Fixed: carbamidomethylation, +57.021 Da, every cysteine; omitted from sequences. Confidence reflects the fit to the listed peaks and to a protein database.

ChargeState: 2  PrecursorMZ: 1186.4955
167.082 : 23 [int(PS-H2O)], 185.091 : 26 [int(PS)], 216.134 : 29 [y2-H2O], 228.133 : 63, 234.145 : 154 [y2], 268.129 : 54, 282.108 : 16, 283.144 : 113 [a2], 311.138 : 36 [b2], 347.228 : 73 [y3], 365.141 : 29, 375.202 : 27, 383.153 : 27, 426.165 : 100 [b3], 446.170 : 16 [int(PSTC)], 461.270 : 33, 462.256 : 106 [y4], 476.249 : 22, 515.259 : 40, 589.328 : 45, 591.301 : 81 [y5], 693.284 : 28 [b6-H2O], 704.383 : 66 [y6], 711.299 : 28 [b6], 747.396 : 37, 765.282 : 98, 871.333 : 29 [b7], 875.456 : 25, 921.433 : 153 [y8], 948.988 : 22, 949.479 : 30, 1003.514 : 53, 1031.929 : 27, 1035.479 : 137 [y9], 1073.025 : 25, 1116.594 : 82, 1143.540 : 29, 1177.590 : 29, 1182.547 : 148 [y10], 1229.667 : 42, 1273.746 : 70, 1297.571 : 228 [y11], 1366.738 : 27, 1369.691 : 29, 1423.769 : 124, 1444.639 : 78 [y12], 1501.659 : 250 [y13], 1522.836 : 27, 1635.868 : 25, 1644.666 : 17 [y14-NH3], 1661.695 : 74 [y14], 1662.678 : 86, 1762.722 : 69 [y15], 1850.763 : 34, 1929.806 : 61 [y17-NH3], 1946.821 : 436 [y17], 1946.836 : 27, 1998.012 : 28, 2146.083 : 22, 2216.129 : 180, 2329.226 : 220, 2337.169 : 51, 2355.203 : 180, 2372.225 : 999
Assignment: YFDPSTCGFDFNGCLEDISK
Match confidence: confident
Also possible: n/a
PTMs: only the fixed ones | Error: -0.4 ppm | Intensity explained: 46% | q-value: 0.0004 | Protein match: Aspartate aminotransferase (NEMVEDRAFT_v1g86861, A7RMR5) | Residues: 156-175 | Organism: Nematostella vectensis | Residues whose order the peaks leave open: Y1-F2, P4-S5, G13-C14, S19-K20

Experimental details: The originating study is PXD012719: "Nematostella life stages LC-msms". Material from Nematostella vectensis was analysed. Cleavage enzyme: trypsin. The spectra were recorded on Q Exactive. Fragment peaks have been charge-reduced to 1+ wherever their charge could be determined.